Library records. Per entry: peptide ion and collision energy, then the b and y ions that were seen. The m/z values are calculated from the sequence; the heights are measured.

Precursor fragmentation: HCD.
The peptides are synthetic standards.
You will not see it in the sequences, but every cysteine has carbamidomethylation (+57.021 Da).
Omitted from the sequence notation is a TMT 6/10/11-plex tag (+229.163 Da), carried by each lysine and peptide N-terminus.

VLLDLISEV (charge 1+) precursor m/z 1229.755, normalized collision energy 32
<pre>
• 329.239 : 25 <b1>
• 442.323 : 29 <b2>
• 555.407 : 18 <b3>
• 670.434 : 100 <b4>
• 783.518 : 60 <b5>
• 896.602 : 36 <b6>
• 983.634 : 12 <b7>
• 1112.676 : 10 <b8>
</pre>

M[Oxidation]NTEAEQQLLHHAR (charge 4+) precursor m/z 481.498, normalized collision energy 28
<pre>
• 175.119 : 8 <y1>
• 246.156 : 10 <y2>
• 260.641 : 6 <y4^2>
• 317.183 : 4 <y5^2>
• 373.725 : 7 <y6^2>
• 377.206 : 11 <b1>
• 383.215 : 27 <y3>
• 437.754 : 6 <y7^2>
• 491.249 : 31 <b2>
• 501.783 : 22 <y8^2>
• 520.274 : 34 <y4>
• 566.305 : 35 <y9^2>
• 592.296 : 21 <b3>
• 601.823 : 100 <y10^2>
• 633.358 : 20 <y5>
• 666.344 : 32 <y11^2>
• 721.339 : 15 <b4>
• 746.442 : 14 <y6>
• 792.376 : 5 <b5>
• 874.501 : 9 <y7>
• 1002.559 : 3 <y8>
</pre>

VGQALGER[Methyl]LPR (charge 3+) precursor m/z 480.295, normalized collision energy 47
<pre>
• 175.119 : 57 <y1>
• 193.132 : 3 <y3^2>
• 272.172 : 42 <y2>
• 278.190 : 8 <y4^2>
• 329.239 : 31 <b1>
• 385.256 : 19 <y3>
• 386.260 : 60 <b2>
• 463.283 : 4 <y8^2>
• 514.319 : 100 <b3>
• 555.373 : 4 <y4>
• 555.823 : 8 <y10^2>
• 584.356 : 4 <b9^2>
• 585.356 : 45 <b4>
• 698.440 : 7 <b5>
• 755.461 : 5 <b6>
• 854.521 : 3 <y7>
• 884.504 : 3 <b7>
• 1054.621 : 2 <b8>
</pre>

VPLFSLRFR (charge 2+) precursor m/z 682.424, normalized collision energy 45
<pre>
• 175.119 : 52 <y1>
• 322.187 : 28 <y2>
• 329.239 : 100 <b1>
• 426.291 : 7 <b2>
• 478.288 : 4 <y3>
• 518.309 : 9 <y8^2>
• 521.834 : 2 <b7^2>
• 539.375 : 23 <b3>
• 591.373 : 2 <y4>
• 678.405 : 4 <y5>
• 686.444 : 19 <b4>
• 773.476 : 12 <b5>
• 825.473 : 4 <y6>
• 886.560 : 3 <b6>
• 938.557 : 3 <y7>
• 1035.610 : 21 <y8>
</pre>